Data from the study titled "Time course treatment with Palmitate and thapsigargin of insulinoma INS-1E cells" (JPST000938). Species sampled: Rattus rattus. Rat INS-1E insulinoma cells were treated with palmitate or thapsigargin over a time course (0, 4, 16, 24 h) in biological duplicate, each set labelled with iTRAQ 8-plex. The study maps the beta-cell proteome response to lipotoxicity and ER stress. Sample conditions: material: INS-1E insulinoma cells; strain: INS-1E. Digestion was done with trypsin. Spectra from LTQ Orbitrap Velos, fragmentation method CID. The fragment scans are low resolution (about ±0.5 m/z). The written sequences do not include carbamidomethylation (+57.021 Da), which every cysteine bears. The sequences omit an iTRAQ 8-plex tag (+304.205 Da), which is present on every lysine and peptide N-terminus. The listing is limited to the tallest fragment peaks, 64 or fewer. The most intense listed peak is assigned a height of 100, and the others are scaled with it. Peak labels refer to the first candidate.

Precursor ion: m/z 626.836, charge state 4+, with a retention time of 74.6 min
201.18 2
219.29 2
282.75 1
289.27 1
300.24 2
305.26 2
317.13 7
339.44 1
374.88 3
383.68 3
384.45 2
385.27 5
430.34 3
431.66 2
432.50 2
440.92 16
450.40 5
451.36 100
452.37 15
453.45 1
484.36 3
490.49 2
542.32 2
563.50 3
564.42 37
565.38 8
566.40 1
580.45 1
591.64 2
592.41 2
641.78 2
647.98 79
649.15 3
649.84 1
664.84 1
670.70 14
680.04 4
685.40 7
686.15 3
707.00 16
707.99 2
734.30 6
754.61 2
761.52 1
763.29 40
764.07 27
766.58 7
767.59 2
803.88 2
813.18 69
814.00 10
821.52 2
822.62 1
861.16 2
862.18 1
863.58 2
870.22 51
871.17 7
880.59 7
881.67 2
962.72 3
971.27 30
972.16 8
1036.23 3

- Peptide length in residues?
  16 amino acid residues.

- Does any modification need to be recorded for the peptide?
  Yes (oxidation on W14).

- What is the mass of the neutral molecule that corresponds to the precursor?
  2503.315 Da, where the mass equals 4 times (m/z − 1.00728).

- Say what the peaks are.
  y4²⁺ = 440.92; y1 = 451.36; y1 M+1 = 452.37; y2 = 564.42; y2 M+1 = 565.38; b10²⁺ = 707.00; b11²⁺ = 763.29; y3 = 766.58; y3 M+1 = 767.59; b12²⁺ = 813.18; b13²⁺ = 870.22; y4 = 880.59; y4 M+1 = 881.67; b14²⁺ = 971.27; y15²⁺ = 1036.23

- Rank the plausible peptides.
  EYTAGREADDIVNW(+15.99)LK
ID confidence: 90%

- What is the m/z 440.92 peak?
  mz=440.92; ion=y4²⁺; description=the last 4 residues (NWLK), charge 2+

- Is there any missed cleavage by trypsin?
  1, located after R6.

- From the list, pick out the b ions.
  b10, b11, b12, b13 and b14.